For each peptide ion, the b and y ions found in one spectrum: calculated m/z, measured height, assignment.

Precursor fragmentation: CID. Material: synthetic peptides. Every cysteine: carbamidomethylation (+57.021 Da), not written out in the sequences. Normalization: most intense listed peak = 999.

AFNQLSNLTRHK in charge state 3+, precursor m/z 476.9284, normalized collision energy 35
```
147.113 = 2 <y1>
219.113 = 75 <b2>
271.164 = 1 <y4²⁺>
284.172 = 3 <y2>
327.706 = 1 <y5²⁺>
333.156 = 8 <b3>
384.727 = 8 <y6²⁺>
428.243 = 59 <y7²⁺>
440.273 = 3 <y3>
461.214 = 12 <b4>
484.785 = 37 <y8²⁺>
541.320 = 8 <y4>
548.815 = 95 <y9²⁺>
573.307 = 2 <b10²⁺>
574.298 = 11 <b5>
605.836 = 999 <y10²⁺>
641.836 = 14 <b11²⁺>
654.405 = 2 <y5>
661.330 = 2 <b6>
679.370 = 59 <y11²⁺>
768.448 = 1 <y6>
775.373 = 1 <b7>
855.480 = 1 <y7>
888.457 = 1 <b8>
968.564 = 1 <y8>
1145.606 = 1 <b10>
```

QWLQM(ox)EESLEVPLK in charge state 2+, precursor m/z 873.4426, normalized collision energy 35
```
260.197 = 11 <y2>
315.145 = 60 <b2>
357.250 = 999 <y3>
393.242 = 3 <y7²⁺>
428.229 = 90 <b3>
456.318 = 376 <y4>
457.763 = 3 <y8²⁺>
522.285 = 7 <y9²⁺>
556.288 = 23 <b4>
585.361 = 202 <y5>
595.802 = 18 <y10²⁺>
659.832 = 163 <y11²⁺>
698.445 = 117 <y6>
703.323 = 26 <b5>
716.374 = 176 <y12²⁺>
785.477 = 267 <y7>
809.413 = 72 <y13²⁺>
832.366 = 360 <b6>
914.519 = 209 <y8>
961.408 = 43 <b7>
1043.562 = 266 <y9>
1048.440 = 24 <b8>
1161.525 = 66 <b9>
1190.597 = 392 <y10>
1290.567 = 156 <b10>
1318.656 = 235 <y11>
1389.635 = 471 <b11>
1431.740 = 240 <y12>
1599.772 = 27 <b13>
1617.819 = 3 <y13>
```

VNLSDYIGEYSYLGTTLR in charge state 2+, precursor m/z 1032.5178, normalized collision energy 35
```
288.203 = 1 <y2>
327.203 = 7 <b3>
389.251 = 20 <y3>
414.235 = 7 <b4>
490.298 = 33 <y4>
529.262 = 35 <b5>
537.285 = 1 <y9²⁺>
547.320 = 173 <y5>
630.317 = 5 <y11²⁺>
660.404 = 199 <y6>
686.859 = 2 <y12²⁺>
692.325 = 63 <b6>
768.391 = 4 <y13²⁺>
805.409 = 199 <b7>
823.467 = 261 <y7>
862.430 = 32 <b8>
869.420 = 14 <y15²⁺>
910.499 = 313 <y8>
925.962 = 72 <y16²⁺>
982.984 = 12 <y17²⁺>
991.473 = 170 <b9>
1073.563 = 379 <y9>
1154.536 = 110 <b10>
1202.605 = 146 <y10>
1241.568 = 175 <b11>
1259.627 = 999 <y11>
1372.711 = 271 <y12>
1404.632 = 84 <b12>
1517.716 = 135 <b13>
1535.774 = 97 <y13>
1574.737 = 24 <b14>
1650.801 = 60 <y14>
1675.785 = 19 <b15>
1737.833 = 54 <y15>
1776.833 = 8 <b16>
1850.917 = 6 <y16>
1889.917 = 15 <b17>
1964.960 = 1 <y17>
```

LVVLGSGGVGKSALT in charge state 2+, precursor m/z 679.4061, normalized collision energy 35
```
213.160 = 17 <b2>
233.150 = 43 <y2>
304.187 = 2 <y3>
312.228 = 39 <b3>
338.205 = 1 <y7²⁺>
391.219 = 10 <y4>
395.227 = 1 <y9²⁺>
425.312 = 29 <b4>
467.254 = 2 <y11²⁺>
482.334 = 12 <b5>
484.300 = 16 <b11²⁺>
519.314 = 112 <y5>
523.796 = 7 <y12²⁺>
527.816 = 57 <b12²⁺>
563.335 = 297 <b13²⁺>
569.366 = 27 <b6>
573.330 = 36 <y13²⁺>
576.335 = 100 <y6>
619.877 = 999 <b14²⁺>
622.864 = 4 <y14²⁺>
626.387 = 20 <b7>
683.409 = 7 <b8>
732.425 = 28 <y8>
782.477 = 101 <b9>
789.446 = 41 <y9>
839.499 = 28 <b10>
876.479 = 35 <y10>
933.500 = 75 <y11>
967.594 = 52 <b11>
1046.584 = 31 <y12>
1054.625 = 32 <b12>
1125.663 = 391 <b13>
1145.652 = 14 <y13>
1238.747 = 17 <b14>
1244.721 = 1 <y14>
```

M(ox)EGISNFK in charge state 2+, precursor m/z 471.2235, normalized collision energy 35
```
147.113 = 19 <y1>
277.085 = 256 <b2>
294.181 = 83 <y2>
304.674 = 3 <y5²⁺>
333.184 = 4 <y6²⁺>
334.107 = 138 <b3>
408.224 = 190 <y3>
447.191 = 181 <b4>
495.256 = 721 <y4>
534.223 = 16 <b5>
608.340 = 164 <y5>
648.266 = 28 <b6>
665.362 = 999 <y6>
794.404 = 80 <y7>
795.334 = 49 <b7>
```

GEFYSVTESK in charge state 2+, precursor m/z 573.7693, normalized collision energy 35
```
187.071 = 151 <b2>
234.145 = 100 <y2>
334.140 = 353 <b3>
363.187 = 172 <y3>
407.203 = 3 <y7²⁺>
464.235 = 392 <y4>
480.737 = 999 <y8²⁺>
497.203 = 366 <b4>
545.259 = 14 <y9²⁺>
563.304 = 203 <y5>
584.235 = 54 <b5>
650.336 = 902 <y6>
683.304 = 236 <b6>
784.351 = 121 <b7>
813.399 = 830 <y7>
913.394 = 120 <b8>
960.467 = 909 <y8>
1000.426 = 41 <b9>
```

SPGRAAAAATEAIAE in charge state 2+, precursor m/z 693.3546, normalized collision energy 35
```
219.098 = 49 <y2>
242.114 = 2 <b3>
332.182 = 35 <y3>
377.204 = 5 <b9²⁺>
398.215 = 44 <b4>
403.219 = 33 <y4>
427.728 = 14 <b10²⁺>
469.252 = 55 <b5>
492.249 = 164 <b11²⁺>
527.767 = 845 <b12²⁺>
532.261 = 43 <y5>
540.289 = 153 <b6>
584.309 = 999 <b13²⁺>
601.312 = 29 <y13²⁺>
611.326 = 482 <b7>
619.828 = 616 <b14²⁺>
633.309 = 85 <y6>
649.839 = 9 <y14²⁺>
682.363 = 109 <b8>
704.346 = 18 <y7>
753.400 = 199 <b9>
775.383 = 37 <y8>
846.420 = 27 <y9>
854.448 = 84 <b10>
917.457 = 9 <y10>
983.490 = 120 <b11>
988.495 = 4 <y11>
1054.528 = 272 <b12>
1144.596 = 1 <y12>
1167.612 = 175 <b13>
1201.617 = 4 <y13>
1238.649 = 10 <b14>
```

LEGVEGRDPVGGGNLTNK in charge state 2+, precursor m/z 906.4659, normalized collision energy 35
```
261.156 = 15 <y2>
300.155 = 15 <b3>
362.203 = 53 <y3>
399.224 = 21 <b4>
430.235 = 3 <y9²⁺>
475.287 = 29 <y4>
477.238 = 2 <b9²⁺>
526.772 = 6 <b10²⁺>
528.266 = 17 <b5>
536.275 = 4 <y11²⁺>
555.283 = 8 <b11²⁺>
585.288 = 6 <b6>
589.330 = 19 <y5>
612.304 = 11 <b13²⁺>
614.326 = 81 <y12²⁺>
642.836 = 104 <y13²⁺>
646.352 = 38 <y6>
669.326 = 20 <b14²⁺>
703.373 = 74 <y7>
707.358 = 61 <y14²⁺>
725.868 = 52 <b15²⁺>
741.389 = 87 <b7>
756.892 = 15 <y15²⁺>
760.395 = 274 <y8>
785.403 = 620 <y16²⁺>
833.413 = 53 <b17²⁺>
849.924 = 27 <y17²⁺>
856.416 = 999 <b8>
859.463 = 19 <y9>
953.469 = 15 <b9>
956.516 = 807 <y10>
1052.537 = 377 <b10>
1071.543 = 51 <y11>
1109.559 = 102 <b11>
1166.580 = 65 <b12>
1223.601 = 46 <b13>
1227.644 = 19 <y12>
1284.666 = 126 <y13>
1337.644 = 71 <b14>
1413.708 = 42 <y14>
1450.729 = 124 <b15>
1512.776 = 1 <y15>
1551.776 = 77 <b16>
1569.798 = 15 <y16>
1665.819 = 28 <b17>
```

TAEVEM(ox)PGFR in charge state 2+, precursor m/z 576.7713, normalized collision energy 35
```
173.092 = 83 <b2>
175.119 = 27 <y1>
302.135 = 237 <b3>
312.152 = 18 <y5²⁺>
322.187 = 29 <y2>
376.673 = 35 <y6²⁺>
379.209 = 17 <y3>
401.203 = 200 <b4>
426.208 = 21 <y7²⁺>
476.262 = 999 <y4>
490.729 = 447 <y8²⁺>
526.247 = 61 <y9²⁺>
530.246 = 113 <b5>
623.297 = 356 <y5>
677.281 = 310 <b6>
752.340 = 834 <y6>
774.334 = 6 <b7>
831.355 = 19 <b8>
851.408 = 516 <y7>
978.424 = 69 <b9>
980.451 = 327 <y8>
1051.488 = 4 <y9>
```